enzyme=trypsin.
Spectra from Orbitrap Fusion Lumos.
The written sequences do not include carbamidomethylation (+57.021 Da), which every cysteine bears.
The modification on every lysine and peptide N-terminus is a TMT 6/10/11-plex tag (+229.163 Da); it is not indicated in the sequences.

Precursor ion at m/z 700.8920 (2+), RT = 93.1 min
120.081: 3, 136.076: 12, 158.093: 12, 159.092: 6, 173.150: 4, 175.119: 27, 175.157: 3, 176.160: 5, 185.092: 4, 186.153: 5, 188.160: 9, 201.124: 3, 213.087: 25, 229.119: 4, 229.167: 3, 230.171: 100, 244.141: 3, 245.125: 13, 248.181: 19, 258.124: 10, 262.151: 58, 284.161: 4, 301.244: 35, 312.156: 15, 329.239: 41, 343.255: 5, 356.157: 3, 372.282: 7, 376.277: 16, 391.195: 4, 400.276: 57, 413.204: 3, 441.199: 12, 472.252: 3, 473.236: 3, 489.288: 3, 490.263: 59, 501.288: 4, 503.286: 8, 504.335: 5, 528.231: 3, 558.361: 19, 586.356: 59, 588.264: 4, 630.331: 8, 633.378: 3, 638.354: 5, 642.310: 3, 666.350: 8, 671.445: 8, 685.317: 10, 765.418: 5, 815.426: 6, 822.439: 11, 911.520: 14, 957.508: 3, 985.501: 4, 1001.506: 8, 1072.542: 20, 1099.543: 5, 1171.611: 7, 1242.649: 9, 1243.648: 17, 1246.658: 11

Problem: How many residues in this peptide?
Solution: Length: 10 residues.

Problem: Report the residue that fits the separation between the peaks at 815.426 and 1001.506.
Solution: It works out to 186.080, which fits tryptophan (W) (residue mass 186.079).

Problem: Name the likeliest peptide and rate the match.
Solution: VAWIPDVESR 0.99

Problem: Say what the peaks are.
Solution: 158.093 = y1-NH3 | 159.092 = immonium W | 175.119 = y1 | 185.092 = internal PD-CO | 201.124 = internal VE-CO | 213.087 = internal PD | 229.119 = internal VE | 230.171 = intact tag | 244.141 = y2-H2O | 245.125 = y2-NH3 | 258.124 = internal AW | 262.151 = y2 | 301.244 = a1 | 312.156 = internal PDV | 329.239 = b1 | 372.282 = a2 | 391.195 = y3 | 400.276 = b2 | 441.199 = internal PDVE | 472.252 = y4-H2O | 473.236 = y4-NH3 | 490.263 = y4 | 528.231 = internal PDVES | 558.361 = a3 | 586.356 = b3 | 588.264 = y5-NH3 | 685.317 = y6-NH3 | 815.426 = y7 | 911.520 = b6 | 1001.506 = y8 | 1072.542 = y9
Looks chimeric with: LCYVGYNIEQEQK [z=3] - 376.277 = y1 | 503.286 = b2 | 504.335 = y2 | 633.378 = y3 | 666.350 = b3 | 765.418 = b4 | 822.439 = b5 | 985.501 = b6 | 1099.543 = b7